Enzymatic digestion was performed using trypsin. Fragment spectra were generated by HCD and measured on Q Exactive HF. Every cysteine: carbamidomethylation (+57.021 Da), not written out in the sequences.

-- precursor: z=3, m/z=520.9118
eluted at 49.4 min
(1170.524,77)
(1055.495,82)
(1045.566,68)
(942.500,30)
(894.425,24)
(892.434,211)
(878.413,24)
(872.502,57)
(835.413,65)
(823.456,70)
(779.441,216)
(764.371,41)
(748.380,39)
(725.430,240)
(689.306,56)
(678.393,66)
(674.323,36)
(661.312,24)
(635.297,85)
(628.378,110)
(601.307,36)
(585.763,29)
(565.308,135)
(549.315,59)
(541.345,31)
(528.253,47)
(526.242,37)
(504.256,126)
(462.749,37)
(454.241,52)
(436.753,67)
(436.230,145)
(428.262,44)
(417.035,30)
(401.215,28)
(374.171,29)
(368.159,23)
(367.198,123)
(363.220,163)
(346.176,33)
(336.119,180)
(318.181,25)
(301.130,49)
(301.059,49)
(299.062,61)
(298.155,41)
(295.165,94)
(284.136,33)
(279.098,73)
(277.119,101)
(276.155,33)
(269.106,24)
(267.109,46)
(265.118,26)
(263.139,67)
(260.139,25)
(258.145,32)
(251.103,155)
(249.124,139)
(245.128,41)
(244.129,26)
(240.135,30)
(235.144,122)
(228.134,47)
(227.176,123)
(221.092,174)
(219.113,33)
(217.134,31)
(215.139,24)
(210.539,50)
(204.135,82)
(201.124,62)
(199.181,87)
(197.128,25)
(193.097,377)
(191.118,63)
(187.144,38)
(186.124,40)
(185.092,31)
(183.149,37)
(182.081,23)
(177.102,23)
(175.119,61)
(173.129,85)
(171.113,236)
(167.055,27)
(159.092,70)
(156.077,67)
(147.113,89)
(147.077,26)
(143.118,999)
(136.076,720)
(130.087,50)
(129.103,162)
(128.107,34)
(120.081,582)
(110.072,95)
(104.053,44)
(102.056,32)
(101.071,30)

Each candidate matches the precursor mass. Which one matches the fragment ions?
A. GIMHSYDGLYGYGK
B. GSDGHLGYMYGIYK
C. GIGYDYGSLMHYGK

Candidate C, GIGYDYGSLMHYGK. Matching the b and y ions to the spectrum gives 6 for A, 1 for B and 14 for C.

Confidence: almost certain
Explained peaks:
147.113	y1
204.135	y2
367.198	y3
504.256	y4
635.297	y5
748.380	y6
835.413	y7
892.434	y8
1055.495	y9
528.253	y9^2
1170.524	y10
585.763	y10^2
171.113	b2
228.134	b3
129.103	y1-18
130.087	y1-17
186.124	y2-18
143.118	a2
240.135	GSL-18 internal
258.145	GSL internal
336.119	GYD internal
104.053	immonium M
110.072	immonium H
136.076	immonium Y